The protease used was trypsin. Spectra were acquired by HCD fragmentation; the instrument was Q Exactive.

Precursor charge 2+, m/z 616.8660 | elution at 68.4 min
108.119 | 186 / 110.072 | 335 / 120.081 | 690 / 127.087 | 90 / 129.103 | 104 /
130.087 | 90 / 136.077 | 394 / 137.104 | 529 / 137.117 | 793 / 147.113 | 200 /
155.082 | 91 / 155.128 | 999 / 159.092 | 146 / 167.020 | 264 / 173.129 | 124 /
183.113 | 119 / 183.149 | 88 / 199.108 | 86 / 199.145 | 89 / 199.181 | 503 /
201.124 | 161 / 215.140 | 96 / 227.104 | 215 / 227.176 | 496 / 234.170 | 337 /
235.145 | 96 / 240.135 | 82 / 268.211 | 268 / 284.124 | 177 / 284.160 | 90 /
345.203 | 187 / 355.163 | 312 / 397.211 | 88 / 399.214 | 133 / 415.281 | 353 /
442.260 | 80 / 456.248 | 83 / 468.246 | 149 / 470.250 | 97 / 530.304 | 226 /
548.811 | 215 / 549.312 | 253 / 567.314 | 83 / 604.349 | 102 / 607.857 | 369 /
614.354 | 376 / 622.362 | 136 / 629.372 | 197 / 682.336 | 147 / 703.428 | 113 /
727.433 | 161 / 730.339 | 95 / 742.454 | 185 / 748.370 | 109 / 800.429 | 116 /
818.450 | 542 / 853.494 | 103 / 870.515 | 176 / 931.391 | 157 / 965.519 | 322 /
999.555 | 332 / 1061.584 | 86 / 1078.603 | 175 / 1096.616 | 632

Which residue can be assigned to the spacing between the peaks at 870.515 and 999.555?
Delta = 129.040; match: glutamate (E) (residue mass 129.043).

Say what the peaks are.
y1 (155.128), y2 (268.211), y3 (415.281), y4 (530.304), y5 (629.372), y6 (742.454), y7 (870.515), y8 (999.555), y9 (1096.616), y9++ (548.811), b2 (234.170), b5 (604.349), b6 (703.428), b7 (818.450), b8 (965.519), b9 (1078.603), y1-H2O (137.117), y7-NH3 (853.494), b3-H2O (345.203), b7-H2O (800.429), b9-NH3 (1061.584), precursor-H2O++ (607.857), internal PE-CO (199.108), internal PE (227.104), internal PEQ (355.163), internal QIVD (456.248), internal PEQI (468.246), internal PEQIV (567.314), immonium F (120.081), y9++ M+1 (549.312)

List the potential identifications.
K[Label:13C(6)15N(2)]PEQIVDFLK[Label:13C(6)15N(2)], secure

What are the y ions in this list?
y1, y2, y3, y4, y5, y6, y7, y8 and y9.

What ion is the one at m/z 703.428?
The ion b6 accounts for m/z 703.428: the first 6 residues (KPEQIV), charge 1+.

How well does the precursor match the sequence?
We calculate m/z 616.8646, so the error is +2.2 ppm.

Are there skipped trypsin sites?
Missed sites: 0.